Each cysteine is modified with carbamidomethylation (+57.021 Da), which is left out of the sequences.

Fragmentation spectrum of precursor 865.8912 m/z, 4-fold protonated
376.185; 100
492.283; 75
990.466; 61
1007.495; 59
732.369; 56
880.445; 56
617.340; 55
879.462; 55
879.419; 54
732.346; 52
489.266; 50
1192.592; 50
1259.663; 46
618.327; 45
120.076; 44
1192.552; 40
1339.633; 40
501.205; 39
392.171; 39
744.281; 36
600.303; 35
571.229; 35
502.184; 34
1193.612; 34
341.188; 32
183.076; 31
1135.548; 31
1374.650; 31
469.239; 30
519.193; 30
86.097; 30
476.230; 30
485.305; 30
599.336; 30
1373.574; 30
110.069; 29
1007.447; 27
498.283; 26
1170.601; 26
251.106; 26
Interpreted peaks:
immonium L/I: 86.097
internal-PLSNG: 469.239
y5-H2O: 599.336
y5-NH3: 600.303
y5: 617.340
y6: 732.369
y7: 879.419
y8-NH3: 990.466
y8: 1007.495
y9: 1135.548
y10: 1192.552
y11: 1339.633
Ranking:
1. ENSSSSSTPLSNGPLNGDVDYFGQQFDQISNR | 0.60
Measured neutral mass: 3459.536 Da

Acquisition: The sample material stems from Homo sapiens. Proteolysis was carried out with trypsin. Instrument of acquisition: TripleTOF 5600.